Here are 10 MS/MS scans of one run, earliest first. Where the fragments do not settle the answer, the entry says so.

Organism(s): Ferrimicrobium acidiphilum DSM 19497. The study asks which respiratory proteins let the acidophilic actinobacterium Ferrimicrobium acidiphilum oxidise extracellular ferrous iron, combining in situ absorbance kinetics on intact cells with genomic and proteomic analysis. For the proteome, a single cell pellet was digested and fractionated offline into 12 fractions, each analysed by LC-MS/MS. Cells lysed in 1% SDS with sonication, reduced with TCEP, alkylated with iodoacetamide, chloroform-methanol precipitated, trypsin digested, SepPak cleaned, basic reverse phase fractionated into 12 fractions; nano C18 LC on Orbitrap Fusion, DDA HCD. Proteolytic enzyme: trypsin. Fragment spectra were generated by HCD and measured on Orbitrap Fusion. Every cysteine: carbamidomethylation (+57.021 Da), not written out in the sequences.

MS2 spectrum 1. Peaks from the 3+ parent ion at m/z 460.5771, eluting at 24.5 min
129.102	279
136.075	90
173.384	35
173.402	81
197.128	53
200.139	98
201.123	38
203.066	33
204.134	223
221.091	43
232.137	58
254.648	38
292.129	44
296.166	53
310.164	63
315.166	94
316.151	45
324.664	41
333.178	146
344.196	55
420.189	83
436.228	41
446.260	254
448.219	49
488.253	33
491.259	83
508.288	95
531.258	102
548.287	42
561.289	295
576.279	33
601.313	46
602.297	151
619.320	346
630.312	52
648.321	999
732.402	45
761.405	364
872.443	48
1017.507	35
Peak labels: {"y2 +GK": 204.13, "y3 +E": 333.18, "y4 +L": 446.26, "y5 +D": 561.29, "y6 +S": 648.32, "y6++": 324.66, "y7 +I": 761.41, "b2 +AK": 200.14, "b5 +YGA": 491.26, "b6 +Q": 619.32, "b6++": 310.16, "b7 +I": 732.40, "y1-H2O": 129.10, "y3-H2O": 315.17, "y3-NH3": 316.15, "y6-H2O": 630.31, "y8-NH3": 872.44, "y8-H2O++": 436.23, "b6-H2O": 601.31, "b6-NH3": 602.30, "internal IS": 201.12, "internal SD": 203.07, "internal YG": 221.09, "internal YGA": 292.13, "internal YGAQ": 420.19, "imm. Y": 136.08}
First choice: AKYGAQISDLEGK, probability 99%

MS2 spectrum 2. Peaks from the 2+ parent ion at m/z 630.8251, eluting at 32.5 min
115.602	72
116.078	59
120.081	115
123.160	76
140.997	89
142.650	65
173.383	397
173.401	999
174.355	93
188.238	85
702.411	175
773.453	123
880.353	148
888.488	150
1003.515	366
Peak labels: {"y6": 702.41, "y7 +A": 773.45, "y8 +D": 888.49, "y9 +D": 1003.52}
First choice: GSIDDATLEALR, probability 90%

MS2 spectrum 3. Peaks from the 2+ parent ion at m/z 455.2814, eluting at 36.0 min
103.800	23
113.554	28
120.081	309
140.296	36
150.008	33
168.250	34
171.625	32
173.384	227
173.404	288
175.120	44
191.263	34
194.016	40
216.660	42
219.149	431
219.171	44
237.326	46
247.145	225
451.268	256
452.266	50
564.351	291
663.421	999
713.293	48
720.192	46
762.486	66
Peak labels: {"y6": 663.42, "y7 +V": 762.49, "b2 +FV": 247.15, "a2": 219.15, "imm. F": 120.08}
First choice: FVAKLGFK, probability 75%

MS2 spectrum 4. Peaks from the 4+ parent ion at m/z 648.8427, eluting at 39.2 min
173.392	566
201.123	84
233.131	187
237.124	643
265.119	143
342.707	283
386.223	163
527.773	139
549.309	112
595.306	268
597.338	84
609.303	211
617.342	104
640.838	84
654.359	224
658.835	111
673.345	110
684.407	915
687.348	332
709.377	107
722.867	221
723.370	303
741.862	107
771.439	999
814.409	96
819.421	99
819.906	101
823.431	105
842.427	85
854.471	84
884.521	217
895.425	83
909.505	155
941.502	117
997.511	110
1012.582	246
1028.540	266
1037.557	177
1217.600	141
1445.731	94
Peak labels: {"y6": 684.41, "y6++": 342.71, "y7 +S": 771.44, "y7++": 386.22, "y8 +I": 884.52, "y10 +GA": 1012.58, "b2 +TY": 265.12, "y2-NH3": 201.12, "a2": 237.12}
First choice: TYPYGSTAAHVLGYVGAISPQQLAK, probability 60%

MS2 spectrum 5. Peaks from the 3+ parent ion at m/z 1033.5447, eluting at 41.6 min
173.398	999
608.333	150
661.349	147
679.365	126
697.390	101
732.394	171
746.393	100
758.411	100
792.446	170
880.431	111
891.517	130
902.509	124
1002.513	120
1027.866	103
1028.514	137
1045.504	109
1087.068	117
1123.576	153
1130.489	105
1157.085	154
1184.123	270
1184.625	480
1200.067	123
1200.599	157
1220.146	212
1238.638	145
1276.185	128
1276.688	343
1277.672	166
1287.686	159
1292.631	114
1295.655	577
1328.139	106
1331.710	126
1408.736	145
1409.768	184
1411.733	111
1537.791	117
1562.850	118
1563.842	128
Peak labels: {"y6": 608.33, "y7 +A": 679.37, "y8 +L": 792.45, "y9 +V": 891.52, "y12 +DTM": 1238.64, "y13 +G": 1295.66, "y14 +L": 1408.74, "y24++": 1184.12, "y26++ +LA": 1276.19, "b6": 661.35, "b7 +A": 732.39, "b15++": 746.39, "b16 +A": 1562.85, "b26-H2O++": 1287.69, "parent-NH3+++": 1027.87, "y24++ isotope": 1184.63, "y26++ isotope": 1276.69, "b16 isotope": 1563.84}
First choice: FETGLLAPQAHGAVVAQLGDTMVLATATTSK, probability 90%

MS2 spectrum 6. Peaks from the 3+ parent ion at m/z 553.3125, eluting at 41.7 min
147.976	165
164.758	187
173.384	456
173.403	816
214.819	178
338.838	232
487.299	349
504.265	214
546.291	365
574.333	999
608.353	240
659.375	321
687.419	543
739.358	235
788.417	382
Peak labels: {"y4": 487.30, "y5 +S": 574.33, "y6 +L": 687.42}
First choice: NNLQTISSLLSLQAR, probability 60%

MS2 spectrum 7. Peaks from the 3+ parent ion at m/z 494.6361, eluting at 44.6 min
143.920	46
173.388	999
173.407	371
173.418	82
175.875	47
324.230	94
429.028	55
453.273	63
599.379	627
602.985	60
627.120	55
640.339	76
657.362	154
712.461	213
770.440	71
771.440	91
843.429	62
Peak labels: {"y5": 599.38, "y6 +L": 712.46, "b6": 657.36, "b7 +L": 770.44, "b6-NH3": 640.34, "internal LLP": 324.23, "internal PLLE": 453.27}
First choice: ISSIQQLLPLLEK, probability 90%

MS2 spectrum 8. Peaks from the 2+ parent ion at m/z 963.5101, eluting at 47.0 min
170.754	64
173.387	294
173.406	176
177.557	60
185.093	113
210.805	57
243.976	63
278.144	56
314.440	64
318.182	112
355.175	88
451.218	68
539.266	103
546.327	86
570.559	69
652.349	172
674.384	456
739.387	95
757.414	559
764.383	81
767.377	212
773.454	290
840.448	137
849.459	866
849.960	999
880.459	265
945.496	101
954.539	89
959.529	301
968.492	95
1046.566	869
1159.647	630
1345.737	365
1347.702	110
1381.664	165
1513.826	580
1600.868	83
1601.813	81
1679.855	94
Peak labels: {"y5": 546.33, "y7 +GA": 674.38, "y8 +V": 773.45, "y9 +W": 959.53, "y10 +S": 1046.57, "y11 +L": 1159.65, "y12 +W": 1345.74, "y14 +PA": 1513.83, "y14++": 757.41, "y15 +S": 1600.87, "y16++ +P": 849.46, "b7": 767.38, "b8 +L": 880.46, "y16-H2O++": 840.45, "internal PS": 185.09, "internal PAW": 355.18, "internal PSPAW": 539.27, "internal PSPAWL": 652.35, "y16++ isotope": 849.96}
First choice: LDPSPAWLSWVGAAQSLK, probability 99%

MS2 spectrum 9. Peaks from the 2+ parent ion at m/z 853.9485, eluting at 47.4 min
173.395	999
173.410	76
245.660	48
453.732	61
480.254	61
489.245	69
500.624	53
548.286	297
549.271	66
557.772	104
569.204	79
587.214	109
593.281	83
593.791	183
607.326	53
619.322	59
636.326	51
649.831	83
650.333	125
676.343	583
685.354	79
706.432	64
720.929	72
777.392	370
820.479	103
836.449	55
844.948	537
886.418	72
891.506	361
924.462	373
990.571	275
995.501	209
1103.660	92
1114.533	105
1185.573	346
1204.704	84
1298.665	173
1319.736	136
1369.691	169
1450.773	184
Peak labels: {"y4": 480.25, "y6 +LL": 706.43, "y7 +N": 820.48, "y8 +A": 891.51, "y9 +V": 990.57, "y10 +L": 1103.66, "y11 +T": 1204.70, "y12 +D": 1319.74, "y13 +M": 1450.77, "b12": 1298.67, "b13 +A": 1369.69, "b5-NH3": 587.21, "parent-H2O++": 844.95}
First choice: QQMDTLVANLLAAYR, probability 99%

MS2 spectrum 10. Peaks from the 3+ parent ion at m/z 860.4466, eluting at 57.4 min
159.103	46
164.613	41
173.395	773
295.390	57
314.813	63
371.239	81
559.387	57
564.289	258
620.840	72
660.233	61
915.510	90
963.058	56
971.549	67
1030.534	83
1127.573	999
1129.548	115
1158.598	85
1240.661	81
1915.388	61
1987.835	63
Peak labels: {"y3 +PVR": 371.24, "y9": 1030.53, "y10 +P": 1127.57, "y10++": 564.29, "y11 +L": 1240.66, "y11++": 620.84, "b11-H2O": 1158.60}
First choice: GIEESILSFLSYLPDSTNELPVR, probability 60%